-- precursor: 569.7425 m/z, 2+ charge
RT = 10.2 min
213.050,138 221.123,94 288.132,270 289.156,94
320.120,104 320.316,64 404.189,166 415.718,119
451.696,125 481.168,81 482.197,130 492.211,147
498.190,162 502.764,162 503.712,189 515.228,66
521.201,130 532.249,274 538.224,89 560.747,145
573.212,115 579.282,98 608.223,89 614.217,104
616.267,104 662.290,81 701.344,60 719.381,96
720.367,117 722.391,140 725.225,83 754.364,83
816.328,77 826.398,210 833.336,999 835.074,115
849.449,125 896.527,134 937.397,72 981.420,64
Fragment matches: 288.132 is b3-H2O, 289.156 is y2, 404.189 is y3, 482.197 is y8-NH3++, 515.228 is y4-NH3, 532.249 is y4, 560.747 is precursor-H2O++, 816.328 is y7-NH3, 833.336 is y7
Sequence: GTFGDEQDNR
Est. probability: 90%
Not ruled out: -
Modifications: none; Monoisotopic mass: 1137.4687 Da; Bond coverage: 4 of 9; From protein: Uncharacterized protein (Fjoh_2059, A5FI83); Protein's organism: Flavobacterium johnsoniae; Precursor neutral mass: 1137.470 Da

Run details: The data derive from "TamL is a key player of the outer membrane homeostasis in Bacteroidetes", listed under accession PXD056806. The sample was sourced from Flavobacterium johnsoniae. Recorded for this sample: medium: CYE medium. Digestion of the proteins employed trypsin. Acquired on timsTOF Pro.